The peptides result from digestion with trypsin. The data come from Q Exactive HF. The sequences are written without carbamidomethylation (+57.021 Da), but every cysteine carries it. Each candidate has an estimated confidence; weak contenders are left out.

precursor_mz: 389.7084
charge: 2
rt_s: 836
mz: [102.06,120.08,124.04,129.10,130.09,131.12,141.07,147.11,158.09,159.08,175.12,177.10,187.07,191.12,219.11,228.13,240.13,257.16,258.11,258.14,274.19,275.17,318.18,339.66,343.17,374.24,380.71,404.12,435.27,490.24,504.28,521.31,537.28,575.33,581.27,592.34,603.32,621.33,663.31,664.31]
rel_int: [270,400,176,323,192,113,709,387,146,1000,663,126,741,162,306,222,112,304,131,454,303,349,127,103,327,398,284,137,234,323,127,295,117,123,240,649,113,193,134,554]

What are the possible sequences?
GEAFVQK
Posterior probability: 0.99

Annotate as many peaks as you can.
* 147.11 = y1 +K
* 275.17 = y2 +Q
* 374.24 = y3 +V
* 521.31 = y4 +F
* 592.34 = y5 +A
* 187.07 = b2 +GE
* 258.11 = b3 +A
* 129.10 = y1-H2O
* 130.09 = y1-NH3
* 257.16 = y2-H2O
* 258.14 = y2-NH3
* 504.28 = y4-NH3
* 159.08 = a2
* 191.12 = AF-CO internal
* 219.11 = AF internal
* 228.13 = VQ internal
* 318.18 = AFV internal
* 102.06 = imm. E
* 120.08 = imm. F

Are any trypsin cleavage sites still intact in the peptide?
Count: 0.